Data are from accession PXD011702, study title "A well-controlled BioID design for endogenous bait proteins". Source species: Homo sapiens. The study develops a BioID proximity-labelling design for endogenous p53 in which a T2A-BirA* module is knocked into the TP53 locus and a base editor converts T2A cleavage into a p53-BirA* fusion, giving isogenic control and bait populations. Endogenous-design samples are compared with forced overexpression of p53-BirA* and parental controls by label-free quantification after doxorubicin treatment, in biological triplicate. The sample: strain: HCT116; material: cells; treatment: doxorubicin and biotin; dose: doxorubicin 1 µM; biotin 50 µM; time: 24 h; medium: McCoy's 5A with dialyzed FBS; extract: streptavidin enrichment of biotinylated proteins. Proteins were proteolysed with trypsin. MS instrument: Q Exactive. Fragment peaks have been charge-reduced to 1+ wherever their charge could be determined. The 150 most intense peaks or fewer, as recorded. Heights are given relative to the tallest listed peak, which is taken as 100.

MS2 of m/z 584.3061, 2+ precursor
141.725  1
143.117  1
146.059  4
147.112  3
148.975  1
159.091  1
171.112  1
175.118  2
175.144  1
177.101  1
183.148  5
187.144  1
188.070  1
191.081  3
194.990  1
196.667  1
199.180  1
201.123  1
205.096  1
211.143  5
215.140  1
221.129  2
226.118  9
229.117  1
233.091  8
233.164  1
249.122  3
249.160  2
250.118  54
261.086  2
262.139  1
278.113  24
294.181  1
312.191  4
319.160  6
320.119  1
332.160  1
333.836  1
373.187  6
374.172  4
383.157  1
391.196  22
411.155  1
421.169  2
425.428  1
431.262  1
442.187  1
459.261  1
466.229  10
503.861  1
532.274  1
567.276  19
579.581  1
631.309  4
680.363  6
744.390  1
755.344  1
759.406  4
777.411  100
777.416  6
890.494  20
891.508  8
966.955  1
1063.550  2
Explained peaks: y(1)+ 147.112, y(2)+ 262.139, y(3)+ 319.160, y(4)+ 466.229, y(5)+ 567.276, y(6)+ 680.363, y(7)+ 777.416, y(8)+ 890.494, b(2)+ 278.113, b(3)+ 391.196, y(7)-H2O+ 759.406, b(2)-NH3+ 261.086, b(3)-H2O+ 373.187, b(3)-NH3+ 374.172, a(2)+ 250.118, internal FG-CO 177.101, internal LP-CO 183.148, internal IT-CO 187.144, internal FG 205.096, internal LP 211.143, internal IT 215.140, internal TF-CO 221.129, internal TF 249.122, internal PIT-H2O 294.181, internal PIT 312.191, internal TFGD 421.169, internal PITF 459.261, internal PITFGD 631.309
Candidates, best first:
1. NYLPITFGDK: 99%
Calculated monoisotopic mass: 1166.5972 Da | Mass error: +0.4 ppm | Share of listed intensity explained: 57% | Bonds covered: 8 of 9 | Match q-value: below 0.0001 | Taxon: Homo sapiens | Cleavage: one end was not made by the enzyme | Residues the ladder does not order: N1-Y2